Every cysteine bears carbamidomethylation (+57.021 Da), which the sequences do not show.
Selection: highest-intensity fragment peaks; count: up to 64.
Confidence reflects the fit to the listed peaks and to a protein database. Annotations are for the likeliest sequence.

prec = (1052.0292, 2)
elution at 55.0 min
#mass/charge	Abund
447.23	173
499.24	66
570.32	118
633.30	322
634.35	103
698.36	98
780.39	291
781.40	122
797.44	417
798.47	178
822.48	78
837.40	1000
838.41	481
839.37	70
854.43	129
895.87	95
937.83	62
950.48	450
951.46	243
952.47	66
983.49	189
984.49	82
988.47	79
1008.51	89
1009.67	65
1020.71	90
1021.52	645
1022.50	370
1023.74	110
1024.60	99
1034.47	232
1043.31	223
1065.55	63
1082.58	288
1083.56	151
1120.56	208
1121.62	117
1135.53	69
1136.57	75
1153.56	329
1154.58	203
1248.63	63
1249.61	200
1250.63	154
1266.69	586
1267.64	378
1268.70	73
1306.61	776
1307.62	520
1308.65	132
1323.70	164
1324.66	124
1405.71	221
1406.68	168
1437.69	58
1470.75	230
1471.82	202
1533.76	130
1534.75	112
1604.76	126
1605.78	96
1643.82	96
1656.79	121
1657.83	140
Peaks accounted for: 447.23 (y(4)+), 499.24 (b(5)+), 570.32 (b(6)+), 633.30 (y(5)+), 634.35 (y(5)+ iso1), 698.36 (b(7)+), 780.39 (y(6)+ or b(8)-NH3+), 797.44 (b(8)+), 798.47 (b(8)+ iso1), 837.40 (y(7)+), 838.41 (y(7)+ iso1), 854.43 (b(9)+), 937.83 (y(18)++), 950.48 (y(8)+), 951.46 (y(8)+ iso1), 983.49 (b(10)+), 984.49 (b(10)+ iso1), 1021.52 (y(9)+), 1022.50 (y(9)+ iso1), 1043.31 (precursor-H2O++), 1065.55 (b(11)-NH3+), 1082.58 (b(11)+), 1083.56 (b(11)+ iso1), 1120.56 (y(10)+), 1121.62 (y(10)+ iso1), 1135.53 (b(12)-H2O+), 1136.57 (b(12)-NH3+), 1153.56 (b(12)+), 1154.58 (b(12)+ iso1), 1248.63 (b(13)-H2O+), 1249.61 (y(11)+), 1250.63 (y(11)+ iso1), 1266.69 (b(13)+), 1267.64 (b(13)+ iso1), 1306.61 (y(12)+), 1307.62 (y(12)+ iso1), 1323.70 (b(14)+), 1324.66 (b(14)+ iso1), 1405.71 (y(13)+), 1406.68 (y(13)+ iso1), 1470.75 (b(15)+), 1471.82 (b(15)+ iso1), 1533.76 (y(14)+), 1534.75 (y(14)+ iso1), 1604.76 (y(15)+), 1605.78 (y(15)+ iso1), 1656.79 (b(16)+), 1657.83 (y(16)-H2O+)
Assignment: DLQAAAQVGEVALGFWGQDK (very strong, 99%)
PTMs: none
Precursor mass error: +0.3 ppm
Share of listed intensity explained: 88%
Cleavages seen: 13 of 19
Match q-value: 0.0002
Precursor neutral mass: 2102.044 Da

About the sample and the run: Recorded for this sample: run type: standard; material: synthetic tryptic peptide pool. Acquisition details: instrument Orbitrap Fusion ETD, fragmentation CID. Fragment tolerance: 0.5 m/z. Material: synthetic peptides.